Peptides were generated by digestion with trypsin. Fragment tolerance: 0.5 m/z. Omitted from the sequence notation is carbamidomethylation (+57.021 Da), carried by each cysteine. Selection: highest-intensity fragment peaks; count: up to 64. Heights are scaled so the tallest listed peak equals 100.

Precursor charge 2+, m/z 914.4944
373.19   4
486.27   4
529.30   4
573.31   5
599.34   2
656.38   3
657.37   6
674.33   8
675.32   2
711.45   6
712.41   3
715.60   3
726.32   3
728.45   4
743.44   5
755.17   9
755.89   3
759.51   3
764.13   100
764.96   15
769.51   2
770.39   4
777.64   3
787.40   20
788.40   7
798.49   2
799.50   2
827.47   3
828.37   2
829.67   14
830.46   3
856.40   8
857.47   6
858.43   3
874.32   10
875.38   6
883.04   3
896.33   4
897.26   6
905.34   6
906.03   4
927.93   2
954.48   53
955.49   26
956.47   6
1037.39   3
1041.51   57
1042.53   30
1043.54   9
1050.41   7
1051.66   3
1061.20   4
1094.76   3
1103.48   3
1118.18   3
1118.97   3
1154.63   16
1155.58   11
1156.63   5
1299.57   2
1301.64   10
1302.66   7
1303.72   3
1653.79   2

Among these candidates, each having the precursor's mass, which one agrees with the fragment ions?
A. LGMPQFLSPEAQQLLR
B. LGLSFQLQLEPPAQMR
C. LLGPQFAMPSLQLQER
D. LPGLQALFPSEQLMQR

A: LGMPQFLSPEAQQLLR.

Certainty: secure, 99%
Explained peaks: y_13^2 (764.13) | y_9 (1041.51) | y_8 (954.48) | y_9 13C (1042.53) | y_8 13C (955.49) | b_7 (787.40) | y_10 (1154.63) | y_14^2 (829.67) | y_10 13C (1155.58) | b_8 (874.32) | y_11 (1301.64) | y_13-18^2 (755.17) | b_6 (674.33) | b_8-18 (856.40) | b_7 13C (788.40) | y_11 13C (1302.66) | y_6-17 (711.45) | b_8 13C (875.38) | b_7-17 (770.39) | y_6 (728.45) | y_4 (529.30) | b_6-18 (656.38) | y_6-17 13C (712.41) | a_7 (759.51) | b_6 13C (675.32) | b_12 (1299.57) | b_15 (1653.79) | b_7-18 (769.51)